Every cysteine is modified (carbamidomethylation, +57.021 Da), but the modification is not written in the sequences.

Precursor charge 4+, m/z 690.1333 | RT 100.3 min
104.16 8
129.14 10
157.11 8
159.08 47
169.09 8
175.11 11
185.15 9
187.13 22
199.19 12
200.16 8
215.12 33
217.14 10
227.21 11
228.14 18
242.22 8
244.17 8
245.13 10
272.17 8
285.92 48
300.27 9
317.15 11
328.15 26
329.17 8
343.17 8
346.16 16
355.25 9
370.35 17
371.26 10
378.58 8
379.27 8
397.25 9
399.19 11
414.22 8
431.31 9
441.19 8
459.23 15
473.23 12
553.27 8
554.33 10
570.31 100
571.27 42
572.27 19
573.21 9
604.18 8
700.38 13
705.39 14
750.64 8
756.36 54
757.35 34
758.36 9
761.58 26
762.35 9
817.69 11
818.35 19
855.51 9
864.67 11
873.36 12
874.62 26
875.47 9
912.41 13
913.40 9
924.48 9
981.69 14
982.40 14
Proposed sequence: LTMLLLQLPHIGQVQCGVWPAQVR [90%]
Modified residues: only the fixed ones
Bonds covered: 9 of 23
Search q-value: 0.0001
Order not fixed by the main ion series: L1-T2, L5-C16, A21-V23
Ions assigned:
104.16	imm(M)
157.11	y1-H2O
159.08	imm(W)
175.11	y1
187.13	a2
215.12	b2
285.92	y5++
328.15	b3-H2O
346.16	b3
378.58	y6++
441.19	b4-H2O
459.23	b4
473.23	y4
553.27	y5-NH3
554.33	b5-H2O
570.31	y5
571.27	y5 M+1
756.36	y6
757.35	y6 M+1
855.51	y7
912.41	y8
913.40	y8 M+1

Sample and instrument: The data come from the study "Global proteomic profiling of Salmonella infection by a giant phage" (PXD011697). Sample: Salmonella phage SPN3US. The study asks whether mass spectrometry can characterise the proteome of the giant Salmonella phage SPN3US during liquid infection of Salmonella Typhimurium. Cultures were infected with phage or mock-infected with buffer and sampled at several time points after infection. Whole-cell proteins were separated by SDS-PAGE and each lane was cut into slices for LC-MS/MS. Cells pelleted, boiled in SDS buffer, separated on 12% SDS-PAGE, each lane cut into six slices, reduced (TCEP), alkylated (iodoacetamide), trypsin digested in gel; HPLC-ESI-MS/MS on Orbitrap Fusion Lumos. Recorded for this sample: material: cells; medium: M9CA medium with glucose. Protein cleavage by trypsin. Measured on Orbitrap Fusion Lumos. Fragment tolerance: 0.5 m/z.